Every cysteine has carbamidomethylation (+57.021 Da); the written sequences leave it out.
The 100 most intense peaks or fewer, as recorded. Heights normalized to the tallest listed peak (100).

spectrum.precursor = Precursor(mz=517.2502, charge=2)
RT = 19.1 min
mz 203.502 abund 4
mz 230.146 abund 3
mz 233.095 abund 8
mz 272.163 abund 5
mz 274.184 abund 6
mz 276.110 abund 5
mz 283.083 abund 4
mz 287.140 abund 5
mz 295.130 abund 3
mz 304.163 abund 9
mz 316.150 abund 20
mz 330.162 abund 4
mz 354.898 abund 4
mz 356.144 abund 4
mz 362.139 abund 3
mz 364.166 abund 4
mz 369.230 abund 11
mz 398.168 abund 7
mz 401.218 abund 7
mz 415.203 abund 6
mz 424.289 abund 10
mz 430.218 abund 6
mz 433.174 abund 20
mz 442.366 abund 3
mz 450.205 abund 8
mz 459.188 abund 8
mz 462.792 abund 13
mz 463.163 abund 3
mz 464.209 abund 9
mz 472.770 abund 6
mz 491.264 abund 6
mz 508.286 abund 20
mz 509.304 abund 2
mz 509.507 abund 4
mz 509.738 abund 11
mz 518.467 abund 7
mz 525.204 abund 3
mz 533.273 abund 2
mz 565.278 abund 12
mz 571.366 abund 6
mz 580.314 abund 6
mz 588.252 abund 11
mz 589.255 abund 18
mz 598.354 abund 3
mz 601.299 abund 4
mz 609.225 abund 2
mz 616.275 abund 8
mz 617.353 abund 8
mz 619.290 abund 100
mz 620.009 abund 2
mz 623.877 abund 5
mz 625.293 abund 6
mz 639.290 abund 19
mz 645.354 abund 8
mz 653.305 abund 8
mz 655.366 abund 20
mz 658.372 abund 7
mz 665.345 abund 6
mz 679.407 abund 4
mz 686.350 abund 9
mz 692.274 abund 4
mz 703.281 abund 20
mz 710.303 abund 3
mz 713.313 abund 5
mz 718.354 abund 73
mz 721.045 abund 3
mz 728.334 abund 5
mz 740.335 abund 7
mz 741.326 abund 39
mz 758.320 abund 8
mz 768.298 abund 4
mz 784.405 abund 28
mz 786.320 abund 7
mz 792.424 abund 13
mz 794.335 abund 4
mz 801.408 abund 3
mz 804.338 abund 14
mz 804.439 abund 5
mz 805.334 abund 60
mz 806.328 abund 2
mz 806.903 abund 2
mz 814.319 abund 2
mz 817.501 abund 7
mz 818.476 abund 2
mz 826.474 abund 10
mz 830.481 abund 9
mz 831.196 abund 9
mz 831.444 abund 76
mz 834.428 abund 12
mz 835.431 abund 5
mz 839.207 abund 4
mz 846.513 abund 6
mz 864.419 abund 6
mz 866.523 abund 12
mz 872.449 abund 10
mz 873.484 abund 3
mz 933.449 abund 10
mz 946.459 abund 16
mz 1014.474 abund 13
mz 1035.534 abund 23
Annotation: 619.290 [y4], 831.444 [y6], 718.354 [y5], 316.150 [b3], 946.459 [y7], 304.163 [y2], 415.203 [y3-H2O], 287.140 [y2-NH3], 601.299 [b5]
Candidates, best first:
* SDIVWEER (confidence 99%)
Modifications: none | Molecular formula: C45H68N12O16 | Matched intensity: 29% | Backbone bonds with an ion: 6 of 7 | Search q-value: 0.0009 | Neutral mass: 1032.486 Da | Order not fixed by the main ion series: E7-R8

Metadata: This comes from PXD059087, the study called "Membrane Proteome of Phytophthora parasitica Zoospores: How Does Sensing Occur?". In terms of species, the sample is from Phytophthora nicotianae. The sample: material: zoospore flagella membrane fraction; time: zoospore stage; medium: V8 liquid medium, then 2% water agar for 7 days, zoospores released in water; extract: membrane-enriched (Mem-PER), SDS-PAGE gel band in-gel tryptic digest. The proteins were cleaved with trypsin. Data were collected on timsTOF Pro.